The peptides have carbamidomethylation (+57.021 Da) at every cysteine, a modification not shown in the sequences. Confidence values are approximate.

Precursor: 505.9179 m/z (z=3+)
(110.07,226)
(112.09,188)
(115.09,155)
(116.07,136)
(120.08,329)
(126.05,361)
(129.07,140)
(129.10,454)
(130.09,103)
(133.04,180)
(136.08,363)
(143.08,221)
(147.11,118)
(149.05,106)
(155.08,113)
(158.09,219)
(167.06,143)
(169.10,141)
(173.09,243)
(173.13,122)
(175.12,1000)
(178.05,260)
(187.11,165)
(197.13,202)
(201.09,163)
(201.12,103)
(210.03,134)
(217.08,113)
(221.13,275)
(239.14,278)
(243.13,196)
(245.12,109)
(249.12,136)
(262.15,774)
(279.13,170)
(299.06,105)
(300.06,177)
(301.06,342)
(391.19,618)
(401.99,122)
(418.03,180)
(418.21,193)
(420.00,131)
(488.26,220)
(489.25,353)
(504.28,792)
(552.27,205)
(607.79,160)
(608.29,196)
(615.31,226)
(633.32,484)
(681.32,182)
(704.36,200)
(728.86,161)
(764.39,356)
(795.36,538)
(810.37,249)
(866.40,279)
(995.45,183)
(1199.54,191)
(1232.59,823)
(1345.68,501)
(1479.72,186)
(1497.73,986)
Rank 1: [Acetyl]-QLERENAELESR
Reliability: 25%
Matched peaks: 175.12 y1 | 262.15 y2 | 391.19 y3 | 504.28 y4 | 633.32 y5 | 704.36 y6 | 552.27 y9(2+) | 1232.59 y10 | 1345.68 y11 | 158.09 y1-17 | 245.12 y2-17 | 615.31 y5-18 | 607.79 y10-18(2+) | 608.29 y10-17(2+) | 681.32 b5-17 | 795.36 b6-17 | 866.40 b7-17 | 995.45 b8-17 | 143.08 a1 | 173.09 int AE-28 | 201.09 int AE | 217.08 int ES | 243.13 int LE | 112.09 immonium R-17

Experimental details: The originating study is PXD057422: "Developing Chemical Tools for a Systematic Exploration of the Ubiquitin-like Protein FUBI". The material is from Homo sapiens. Recorded for this sample: strain: HEK293T; material: cell lysate pulldown; extract: neutravidin affinity pulldown. Digestion protease: trypsin. The mass spectrometer was Orbitrap Exploris 480. Where isotope peaks gave a fragment's charge, it was converted to its singly charged m/z.